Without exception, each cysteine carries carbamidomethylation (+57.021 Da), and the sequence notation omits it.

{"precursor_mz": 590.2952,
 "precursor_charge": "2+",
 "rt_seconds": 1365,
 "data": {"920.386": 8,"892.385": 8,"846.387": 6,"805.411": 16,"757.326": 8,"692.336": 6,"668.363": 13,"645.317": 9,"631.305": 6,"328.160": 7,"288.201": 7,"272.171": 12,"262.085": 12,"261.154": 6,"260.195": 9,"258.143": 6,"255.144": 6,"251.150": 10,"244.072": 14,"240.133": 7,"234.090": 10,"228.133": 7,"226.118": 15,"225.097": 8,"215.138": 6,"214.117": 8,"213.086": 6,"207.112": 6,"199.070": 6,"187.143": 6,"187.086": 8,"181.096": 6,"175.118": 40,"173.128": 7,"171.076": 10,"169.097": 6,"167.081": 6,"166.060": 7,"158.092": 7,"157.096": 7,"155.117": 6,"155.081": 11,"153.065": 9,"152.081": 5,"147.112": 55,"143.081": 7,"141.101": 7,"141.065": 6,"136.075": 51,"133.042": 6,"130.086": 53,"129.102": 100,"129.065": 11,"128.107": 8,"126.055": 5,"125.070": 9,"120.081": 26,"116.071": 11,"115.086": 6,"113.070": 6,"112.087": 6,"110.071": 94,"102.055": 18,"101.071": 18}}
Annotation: 110.071 is imm H, 129.102 is y1-H2O, 130.086 is y1-NH3, 133.042 is a1, 136.075 is imm Y, 147.112 is y1, 234.090 is a2, 244.072 is b2-H2O, 260.195 is y2, 262.085 is b2, 668.363 is y6, 757.326 is b7, 805.411 is y7, 920.386 is b8
Possible identities: {"CTIHSTGYLK": 0.99}
Mods: only the fixed ones
Molecular formula: C51H82N14O16S
Precursor error: +0.4 ppm
Intensity explained: 50%
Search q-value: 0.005
Source protein: Basic helix-loop-helix ARNT-like protein 1 (BMAL1, O00327)
Position in protein: 280-289
Taxon: Homo sapiens
Observed mass: 1178.576 Da
Specificity: one end was not made by the enzyme

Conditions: The sample was prepared from Homo sapiens. Protease used: trypsin. These are HCD spectra acquired on Q Exactive.